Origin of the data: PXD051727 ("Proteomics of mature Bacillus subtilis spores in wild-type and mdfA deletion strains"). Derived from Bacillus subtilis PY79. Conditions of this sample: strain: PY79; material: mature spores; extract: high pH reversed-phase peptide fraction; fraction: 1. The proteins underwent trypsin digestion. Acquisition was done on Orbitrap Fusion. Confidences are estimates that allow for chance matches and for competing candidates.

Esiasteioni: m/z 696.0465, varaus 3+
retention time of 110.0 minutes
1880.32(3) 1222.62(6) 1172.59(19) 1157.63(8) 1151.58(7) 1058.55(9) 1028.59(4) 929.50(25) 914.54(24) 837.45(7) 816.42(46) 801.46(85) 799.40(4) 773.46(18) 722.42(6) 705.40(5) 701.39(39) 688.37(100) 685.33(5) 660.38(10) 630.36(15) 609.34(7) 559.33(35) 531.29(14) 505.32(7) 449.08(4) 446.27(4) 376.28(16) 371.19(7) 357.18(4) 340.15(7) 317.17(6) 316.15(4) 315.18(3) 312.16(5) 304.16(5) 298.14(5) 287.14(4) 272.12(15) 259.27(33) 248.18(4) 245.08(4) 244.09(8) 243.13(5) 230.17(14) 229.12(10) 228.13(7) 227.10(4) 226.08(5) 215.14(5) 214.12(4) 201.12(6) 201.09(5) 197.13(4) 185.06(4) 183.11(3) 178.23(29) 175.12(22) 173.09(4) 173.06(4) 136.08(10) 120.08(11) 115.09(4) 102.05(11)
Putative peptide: (+229.16)-TLDEIINELN(+0.98)AVNLER, 99%
Mods: a TMT 6/10/11-plex tag on the N-terminus and deamidation on N10
Calculated monoisotopic mass: 2085.1157 Da
Explained intensity: 70%
Bond coverage: 12 of 15
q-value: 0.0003
Protein: Uncharacterized zinc protease YmxG (ymxG, Q04805)
Residues: 368-383
Neutral mass: 2085.118 Da
Stretches of unproven order: T1-D3, N13-L14
Assigned peaks: b4 688.37 | b5 801.46 | y7 816.42 | y6 701.39 | b3 559.33 | y8 929.50 | b6 914.54 | y1 175.12 | y10 1172.59 | a5 773.46 | y5 630.36 | y4 531.29 | tag ion 230.17 | imm. E 102.05 | internal-LD 229.12 | a4 660.38 | y9 1058.55 | internal-NE 244.09 | b8 1157.63 | internal-IN 228.13 | internal-LD-CO 201.12 | internal-EI 243.13 | internal-EI-CO 215.14 | internal-NE-H2O 226.08 | y2 304.16 | internal-DE 245.08 | y2-NH3 287.14 | internal-INE 357.18 | y7-NH3 799.40 | b7 1028.59 | internal-VN 214.12